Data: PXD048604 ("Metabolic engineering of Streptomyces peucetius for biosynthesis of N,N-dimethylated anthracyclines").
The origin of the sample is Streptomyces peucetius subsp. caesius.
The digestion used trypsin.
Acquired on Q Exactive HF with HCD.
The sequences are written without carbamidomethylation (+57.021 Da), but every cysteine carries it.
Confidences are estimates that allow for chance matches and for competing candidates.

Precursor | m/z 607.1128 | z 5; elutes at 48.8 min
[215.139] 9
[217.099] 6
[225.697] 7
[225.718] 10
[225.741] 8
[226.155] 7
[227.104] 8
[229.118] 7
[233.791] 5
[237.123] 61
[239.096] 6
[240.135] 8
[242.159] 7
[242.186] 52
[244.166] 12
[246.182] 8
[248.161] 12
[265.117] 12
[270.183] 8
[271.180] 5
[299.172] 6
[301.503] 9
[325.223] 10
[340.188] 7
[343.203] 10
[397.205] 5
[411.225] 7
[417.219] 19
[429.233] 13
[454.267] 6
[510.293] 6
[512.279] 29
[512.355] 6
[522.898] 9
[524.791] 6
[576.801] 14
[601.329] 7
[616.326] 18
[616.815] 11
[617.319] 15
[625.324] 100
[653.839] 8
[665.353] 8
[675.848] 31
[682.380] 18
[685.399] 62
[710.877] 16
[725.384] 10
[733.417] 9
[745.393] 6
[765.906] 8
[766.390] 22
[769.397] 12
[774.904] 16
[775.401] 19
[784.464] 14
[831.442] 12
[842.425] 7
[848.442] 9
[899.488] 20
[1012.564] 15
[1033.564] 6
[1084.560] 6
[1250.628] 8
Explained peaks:
- 512.28: y9 2+
- 576.80: y10 2+ +E
- 625.32: y11 2+ +P
- 417.22: y11 3+
- 675.85: y12 2+ +T
- 725.38: y13 2+ +V
- 842.43: y15 2+ +FS
- 265.12: b2 +TY
- 616.33: y11-H2O 2+
- 616.82: y11-NH3 2+
- 237.12: a2
- 299.17: int(QAV)
- 340.19: int(PEL)
- 411.23: int(PELA)
- 617.32: y11-NH3 2+ isotope
Possible peptides:
#1 TYGQAVEKLETGAFSVTPELAQHGRGER - fairly high
Molecular formula: C131H207N39O44 | Calculated mass: 3030.5159 Da | Mass error: +3.9 ppm | Cleavages seen: 7 of 27 | Order taken from the database: T1-Y2, G3-A13, F14-S15, L20-R28